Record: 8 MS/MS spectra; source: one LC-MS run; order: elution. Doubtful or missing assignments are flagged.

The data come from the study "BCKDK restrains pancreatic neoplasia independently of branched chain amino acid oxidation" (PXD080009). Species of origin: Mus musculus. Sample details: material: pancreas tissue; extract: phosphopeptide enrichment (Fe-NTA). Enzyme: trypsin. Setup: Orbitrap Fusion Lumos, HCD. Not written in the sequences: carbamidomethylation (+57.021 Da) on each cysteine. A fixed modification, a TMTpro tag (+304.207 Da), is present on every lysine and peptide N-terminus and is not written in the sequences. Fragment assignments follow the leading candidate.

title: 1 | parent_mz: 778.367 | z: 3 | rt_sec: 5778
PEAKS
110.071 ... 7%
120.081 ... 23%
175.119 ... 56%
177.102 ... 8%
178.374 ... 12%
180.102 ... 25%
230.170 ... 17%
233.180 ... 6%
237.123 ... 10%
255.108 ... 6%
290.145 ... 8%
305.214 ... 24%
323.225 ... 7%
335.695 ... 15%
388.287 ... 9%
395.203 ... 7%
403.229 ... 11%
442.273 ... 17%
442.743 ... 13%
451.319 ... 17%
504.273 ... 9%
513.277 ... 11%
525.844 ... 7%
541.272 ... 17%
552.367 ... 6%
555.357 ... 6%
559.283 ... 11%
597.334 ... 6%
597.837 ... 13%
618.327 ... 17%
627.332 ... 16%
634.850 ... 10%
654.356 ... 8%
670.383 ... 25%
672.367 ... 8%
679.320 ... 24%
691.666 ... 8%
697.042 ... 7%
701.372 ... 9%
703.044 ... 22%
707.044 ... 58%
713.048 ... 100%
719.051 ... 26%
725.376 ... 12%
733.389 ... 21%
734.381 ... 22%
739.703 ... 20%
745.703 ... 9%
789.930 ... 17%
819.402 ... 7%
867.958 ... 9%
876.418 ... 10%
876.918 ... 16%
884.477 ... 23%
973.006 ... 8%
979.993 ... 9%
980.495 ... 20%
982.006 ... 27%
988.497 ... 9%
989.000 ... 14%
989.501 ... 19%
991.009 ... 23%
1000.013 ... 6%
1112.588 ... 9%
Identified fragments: 110.071 (immonium H); 175.119 (y_1); 290.145 (y_2); 305.214 (cleaved tag); 335.695 (b_3++); 403.229 (y_3); 442.273 (b_1); 442.743 (b_5++); 513.277 (internal LDRQ); 555.357 (b_2); 559.283 (y_5-H3PO4); 634.850 (b_8++); 670.383 (b_3); 672.367 (y_6-H3PO4); 733.389 (b_10-H3PO4++); 745.703 (precursor-H3PO4+++); 789.930 (b_11-H3PO4++); 884.477 (b_5); 1112.588 (b_7)
First choice: HLDVDLDRQS(ph)LSS(ph)IDR
Confidence: weak
Could also be: HLDVDLDRQS(ph)LS(ph)SIDR, weak

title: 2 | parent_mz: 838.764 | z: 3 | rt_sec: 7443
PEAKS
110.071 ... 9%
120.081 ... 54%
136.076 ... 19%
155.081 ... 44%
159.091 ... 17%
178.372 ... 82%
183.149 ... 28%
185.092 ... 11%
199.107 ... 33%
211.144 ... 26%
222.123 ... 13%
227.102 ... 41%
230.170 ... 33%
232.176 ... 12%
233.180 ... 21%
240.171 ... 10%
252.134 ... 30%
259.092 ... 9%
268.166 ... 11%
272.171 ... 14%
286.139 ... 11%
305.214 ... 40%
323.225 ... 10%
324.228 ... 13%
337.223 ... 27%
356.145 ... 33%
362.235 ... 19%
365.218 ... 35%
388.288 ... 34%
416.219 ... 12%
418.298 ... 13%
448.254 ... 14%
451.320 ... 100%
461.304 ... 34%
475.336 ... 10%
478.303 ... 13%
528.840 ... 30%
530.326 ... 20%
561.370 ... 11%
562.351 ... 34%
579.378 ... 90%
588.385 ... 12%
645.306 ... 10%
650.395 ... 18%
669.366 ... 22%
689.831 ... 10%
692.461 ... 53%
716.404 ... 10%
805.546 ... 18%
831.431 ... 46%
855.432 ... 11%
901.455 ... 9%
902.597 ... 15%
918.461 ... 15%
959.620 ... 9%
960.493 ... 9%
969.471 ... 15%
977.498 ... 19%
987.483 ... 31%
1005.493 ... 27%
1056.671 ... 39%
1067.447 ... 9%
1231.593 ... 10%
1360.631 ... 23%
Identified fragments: 159.091 (immonium W); 252.134 (internal PGP); 268.166 (internal GPL); 305.214 (cleaved tag); 324.228 (internal PLL); 356.145 (internal PEE); 362.235 (b_1); 365.218 (internal PGPL); 451.320 (y_1); 461.304 (b_2); 478.303 (internal PGPLL); 528.840 (y_7++); 530.326 (b_3-H3PO4); 561.370 (y_2-H2O); 562.351 (y_2-NH3); 579.378 (y_2); 692.461 (y_3); 716.404 (b_4-H3PO4); 805.546 (y_4); 831.431 (b_5-H3PO4); 902.597 (y_5); 918.461 (b_6-H3PO4); 959.620 (y_6); 1005.493 (b_7-H3PO4); 1056.671 (y_7); 1231.593 (b_9-H3PO4); 1360.631 (b_10-H3PO4)
First choice: GVS(ph)WDSSPEEPGPLLQK
Confidence: very strong
Could also be: -
PTMs: phosphorylation on S3
Formula: C97[13C]14H175N22[15N]4O37P
Calculated monoisotopic mass: 2513.2700 Da
Bonds covered: 9 of 16

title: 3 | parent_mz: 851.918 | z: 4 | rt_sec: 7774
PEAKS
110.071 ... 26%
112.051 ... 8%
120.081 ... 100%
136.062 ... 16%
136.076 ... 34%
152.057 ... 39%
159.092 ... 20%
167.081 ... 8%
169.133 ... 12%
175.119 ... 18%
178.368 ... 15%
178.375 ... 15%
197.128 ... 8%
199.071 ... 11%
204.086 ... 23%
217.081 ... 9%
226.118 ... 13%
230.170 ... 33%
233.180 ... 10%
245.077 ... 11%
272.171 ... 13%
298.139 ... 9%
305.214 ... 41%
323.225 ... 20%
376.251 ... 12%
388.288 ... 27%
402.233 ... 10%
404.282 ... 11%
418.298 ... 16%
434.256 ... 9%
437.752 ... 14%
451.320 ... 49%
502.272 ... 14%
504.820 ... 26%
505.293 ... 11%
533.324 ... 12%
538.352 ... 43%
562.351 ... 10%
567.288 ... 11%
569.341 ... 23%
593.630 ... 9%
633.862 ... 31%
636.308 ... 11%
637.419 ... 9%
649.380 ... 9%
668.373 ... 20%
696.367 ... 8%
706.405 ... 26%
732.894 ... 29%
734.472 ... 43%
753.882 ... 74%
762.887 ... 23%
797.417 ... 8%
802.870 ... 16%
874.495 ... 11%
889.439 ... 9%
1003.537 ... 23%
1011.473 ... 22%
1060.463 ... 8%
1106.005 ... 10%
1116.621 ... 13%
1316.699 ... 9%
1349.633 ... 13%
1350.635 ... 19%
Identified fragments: 226.118 (internal GPA); 298.139 (internal PAE); 305.214 (cleaved tag); 418.298 (b_1); 451.320 (y_1); 538.352 (y_2); 562.351 (b_3); 637.419 (y_3); 649.380 (b_4); 706.405 (b_5); 734.472 (y_4); 874.495 (b_7); 1003.537 (b_8); 1116.621 (b_9); 1316.699 (b_11)
First choice: LSGSGPAELAELSAGEDDELES(ph)EPVSK
Confidence: weak
Could also be: LSGSGPAELAELS(ph)AGEDDELESEPVSK, weak

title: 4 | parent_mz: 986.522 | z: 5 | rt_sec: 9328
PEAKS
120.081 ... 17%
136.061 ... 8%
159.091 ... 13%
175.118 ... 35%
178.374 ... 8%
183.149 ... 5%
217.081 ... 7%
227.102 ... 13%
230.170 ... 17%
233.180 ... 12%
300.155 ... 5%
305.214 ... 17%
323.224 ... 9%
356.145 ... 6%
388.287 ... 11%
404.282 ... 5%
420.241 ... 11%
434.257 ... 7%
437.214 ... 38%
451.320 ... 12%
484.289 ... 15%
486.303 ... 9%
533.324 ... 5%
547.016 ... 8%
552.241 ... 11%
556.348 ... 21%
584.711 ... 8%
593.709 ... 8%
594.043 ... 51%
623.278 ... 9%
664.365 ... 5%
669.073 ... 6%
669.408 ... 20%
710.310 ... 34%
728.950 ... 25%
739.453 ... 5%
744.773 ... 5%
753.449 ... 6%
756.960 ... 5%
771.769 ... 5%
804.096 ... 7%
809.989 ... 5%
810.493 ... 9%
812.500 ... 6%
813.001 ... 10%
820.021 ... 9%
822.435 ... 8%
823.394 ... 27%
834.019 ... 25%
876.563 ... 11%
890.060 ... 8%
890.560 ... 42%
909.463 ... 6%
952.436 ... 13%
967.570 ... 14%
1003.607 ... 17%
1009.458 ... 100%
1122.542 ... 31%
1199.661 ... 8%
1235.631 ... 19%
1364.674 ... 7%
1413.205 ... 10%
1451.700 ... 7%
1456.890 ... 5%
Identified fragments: 120.081 (immonium F); 175.118 (y_1); 217.081 (internal ES); 227.102 (internal PE); 300.155 (internal IGE); 305.214 (cleaved tag); 356.145 (internal EPE); 420.241 (b_1); 437.214 (y_3); 484.289 (b_3++); 486.303 (b_5+++); 552.241 (y_4); 556.348 (b_7+++); 594.043 (b_8+++); 623.278 (y_5); 669.408 (b_10+++); 710.310 (y_6); 728.950 (b_5++); 744.773 (b_12+++); 823.394 (y_7); 834.019 (b_7++); 890.560 (b_8++); 952.436 (y_8); 967.570 (b_3); 1003.607 (b_10++); 1009.458 (y_9); 1122.542 (y_10); 1235.631 (y_11); 1364.674 (y_12); 1413.205 (y_23-H3PO4++); 1451.700 (y_13); 1456.890 (b_5)
First choice: DKDGKPLLPEPEETSKSLS(ph)ESELIGELSADFDR
Confidence: very weak
Could also be: DKDGKPLLPEPEETSKS(ph)LSESELIGELSADFDR, very weak; DKDGKPLLPEPEETS(ph)KSLSESELIGELSADFDR, very weak; DKDGKPLLPEPEET(ph)SKSLSESELIGELSADFDR, very weak

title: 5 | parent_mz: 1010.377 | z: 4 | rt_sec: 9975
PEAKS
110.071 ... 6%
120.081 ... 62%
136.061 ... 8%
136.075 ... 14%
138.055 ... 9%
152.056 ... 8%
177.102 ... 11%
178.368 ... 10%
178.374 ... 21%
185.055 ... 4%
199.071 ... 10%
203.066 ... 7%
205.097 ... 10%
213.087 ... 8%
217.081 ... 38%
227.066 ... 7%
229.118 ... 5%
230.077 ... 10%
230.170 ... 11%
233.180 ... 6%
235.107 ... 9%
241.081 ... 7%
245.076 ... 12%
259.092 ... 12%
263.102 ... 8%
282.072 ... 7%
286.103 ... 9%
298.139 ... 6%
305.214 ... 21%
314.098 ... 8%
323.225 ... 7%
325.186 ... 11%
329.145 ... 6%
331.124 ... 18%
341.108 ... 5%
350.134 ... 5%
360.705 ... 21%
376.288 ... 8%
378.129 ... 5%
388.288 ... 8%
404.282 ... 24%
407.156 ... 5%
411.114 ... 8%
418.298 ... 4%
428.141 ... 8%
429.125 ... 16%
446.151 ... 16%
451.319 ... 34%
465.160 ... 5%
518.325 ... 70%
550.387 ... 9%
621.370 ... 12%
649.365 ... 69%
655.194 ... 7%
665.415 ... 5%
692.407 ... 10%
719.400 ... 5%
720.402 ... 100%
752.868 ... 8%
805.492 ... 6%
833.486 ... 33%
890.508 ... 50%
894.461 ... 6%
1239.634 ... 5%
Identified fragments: 110.071 (immonium H); 120.081 (immonium F); 177.102 (internal GF-CO); 185.055 (internal SD-H2O); 203.066 (internal SD); 205.097 (internal GF); 217.081 (y_2-H3PO4); 229.118 (internal DL); 230.077 (internal ND); 235.107 (internal FS); 263.102 (internal DF); 305.214 (cleaved tag); 329.145 (internal NDV); 331.124 (y_3-H3PO4); 350.134 (internal FSD); 376.288 (a_1); 378.129 (internal DFD); 404.282 (b_1); 407.156 (internal GFSD); 446.151 (y_4-H3PO4); 465.160 (internal SDFD); 518.325 (b_2); 621.370 (a_3); 649.365 (b_3); 692.407 (a_4); 720.402 (b_4); 805.492 (a_5); 833.486 (b_5); 890.508 (b_6); 1239.634 (b_9)
First choice: VNMALGFSDFDLS(ph)EGDDDDHDGDDAENDVDNS(ph)E
Confidence: moderate
Could also be: VNMALGFS(ph)DFDLSEGDDDDHDGDDAENDVDNS(ph)E, very weak

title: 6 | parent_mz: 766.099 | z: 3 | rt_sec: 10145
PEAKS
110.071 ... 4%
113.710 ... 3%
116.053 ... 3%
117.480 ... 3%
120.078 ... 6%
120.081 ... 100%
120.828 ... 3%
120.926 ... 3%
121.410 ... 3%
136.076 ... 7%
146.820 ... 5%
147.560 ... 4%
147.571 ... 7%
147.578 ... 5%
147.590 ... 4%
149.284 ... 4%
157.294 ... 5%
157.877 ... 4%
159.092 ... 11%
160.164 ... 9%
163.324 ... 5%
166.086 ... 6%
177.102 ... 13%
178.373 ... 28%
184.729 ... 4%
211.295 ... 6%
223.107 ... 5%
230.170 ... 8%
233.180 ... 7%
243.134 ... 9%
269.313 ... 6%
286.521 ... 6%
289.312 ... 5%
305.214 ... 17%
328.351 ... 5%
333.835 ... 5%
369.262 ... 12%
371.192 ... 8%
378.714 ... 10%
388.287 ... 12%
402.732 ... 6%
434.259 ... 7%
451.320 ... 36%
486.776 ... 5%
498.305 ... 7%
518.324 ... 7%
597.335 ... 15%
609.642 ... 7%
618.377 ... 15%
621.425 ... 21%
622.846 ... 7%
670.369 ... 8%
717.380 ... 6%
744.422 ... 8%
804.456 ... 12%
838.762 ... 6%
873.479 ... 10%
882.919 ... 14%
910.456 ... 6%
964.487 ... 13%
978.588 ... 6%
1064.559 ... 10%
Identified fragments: 159.092 (immonium W); 305.214 (cleaved tag); 434.259 (b_1); 451.320 (y_1); 618.377 (b_3); 621.425 (y_3); 804.456 (b_4); 964.487 (b_5)
First choice: ELAWCVEQLELGLK
Confidence: strong
Could also be: -
PTMs: only the fixed ones
Formula: C92[13C]14H172N20[15N]4O29S
Calculated monoisotopic mass: 2295.2794 Da
Bonds covered: 6 of 13

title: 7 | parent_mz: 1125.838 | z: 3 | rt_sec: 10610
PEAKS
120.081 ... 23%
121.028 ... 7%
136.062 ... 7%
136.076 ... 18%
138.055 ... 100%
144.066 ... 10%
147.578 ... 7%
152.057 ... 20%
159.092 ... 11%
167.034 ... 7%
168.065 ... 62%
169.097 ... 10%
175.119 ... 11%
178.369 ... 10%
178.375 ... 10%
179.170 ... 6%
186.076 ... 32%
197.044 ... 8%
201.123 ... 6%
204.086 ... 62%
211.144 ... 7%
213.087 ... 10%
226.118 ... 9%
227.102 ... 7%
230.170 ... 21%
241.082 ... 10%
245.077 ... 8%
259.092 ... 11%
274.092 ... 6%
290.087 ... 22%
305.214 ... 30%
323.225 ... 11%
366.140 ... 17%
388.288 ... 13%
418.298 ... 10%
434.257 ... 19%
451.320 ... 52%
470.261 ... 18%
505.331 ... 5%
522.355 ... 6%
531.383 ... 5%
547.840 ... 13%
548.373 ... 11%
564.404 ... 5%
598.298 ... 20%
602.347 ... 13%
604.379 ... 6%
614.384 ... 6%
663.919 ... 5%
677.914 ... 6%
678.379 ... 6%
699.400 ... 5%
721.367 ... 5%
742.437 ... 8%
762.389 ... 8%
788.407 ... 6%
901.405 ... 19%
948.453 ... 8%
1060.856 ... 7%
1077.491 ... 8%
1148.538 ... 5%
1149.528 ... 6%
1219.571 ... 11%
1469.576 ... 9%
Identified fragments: 159.092 (immonium W); 175.119 (y_1); 305.214 (cleaved tag); 418.298 (b_1); 505.331 (a_2); 602.347 (b_3-H3PO4); 699.400 (b_4-H3PO4); 762.389 (y_7); 948.453 (y_9); 1077.491 (y_10); 1148.538 (y_11); 1219.571 (y_12)
First choice: LDS(ph)PPPS(ph)PITEASEAAEAAEADSWAVSGR
Confidence: moderate
Could also be: LDS(ph)PPPSPITEAS(ph)EAAEAAEADSWAVSGR, very weak

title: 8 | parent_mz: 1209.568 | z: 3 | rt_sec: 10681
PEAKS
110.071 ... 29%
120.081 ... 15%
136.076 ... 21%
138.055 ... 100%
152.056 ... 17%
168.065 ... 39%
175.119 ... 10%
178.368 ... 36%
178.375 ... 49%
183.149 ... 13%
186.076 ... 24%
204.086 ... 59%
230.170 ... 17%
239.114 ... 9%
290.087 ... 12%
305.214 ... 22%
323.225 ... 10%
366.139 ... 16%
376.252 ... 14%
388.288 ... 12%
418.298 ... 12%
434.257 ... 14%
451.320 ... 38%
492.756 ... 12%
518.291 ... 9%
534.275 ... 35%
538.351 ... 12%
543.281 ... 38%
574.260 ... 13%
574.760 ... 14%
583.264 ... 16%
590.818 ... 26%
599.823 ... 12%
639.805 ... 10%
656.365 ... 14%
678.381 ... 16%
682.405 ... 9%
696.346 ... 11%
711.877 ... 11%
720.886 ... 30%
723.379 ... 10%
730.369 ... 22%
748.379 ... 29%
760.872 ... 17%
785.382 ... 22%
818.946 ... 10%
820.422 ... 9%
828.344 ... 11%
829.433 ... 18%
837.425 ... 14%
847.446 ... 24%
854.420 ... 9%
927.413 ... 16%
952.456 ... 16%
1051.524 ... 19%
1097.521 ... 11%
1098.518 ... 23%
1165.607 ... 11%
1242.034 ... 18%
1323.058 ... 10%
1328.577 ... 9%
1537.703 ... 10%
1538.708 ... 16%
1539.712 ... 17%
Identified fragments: 110.071 (immonium H); 305.214 (cleaved tag); 518.291 (b_3-H3PO4); 534.275 (b_8-H3PO4++); 574.260 (b_8-H2O++); 574.760 (b_8-H2O++ isotope); 583.264 (b_8++); 590.818 (b_9-H3PO4++); 639.805 (b_9++); 696.346 (b_10++); 711.877 (b_11-H3PO4++); 730.369 (b_5-H3PO4); 760.872 (b_11++); 818.946 (b_13-H3PO4++); 828.344 (b_5); 829.433 (b_6-H3PO4); 837.425 (y_5-H3PO4); 927.413 (b_6); 952.456 (y_6-H3PO4); 1051.524 (y_7-H3PO4)
First choice: GSS(ph)PDVHTLLEITEESDAVLVDKS(ph)DSD
Confidence: weak
Could also be: GSS(ph)PDVHTLLEITEESDAVLVDKSDS(ph)D, very weak; GS(ph)SPDVHTLLEITEESDAVLVDKS(ph)DSD, very weak; GS(ph)SPDVHTLLEITEESDAVLVDKSDS(ph)D, very weak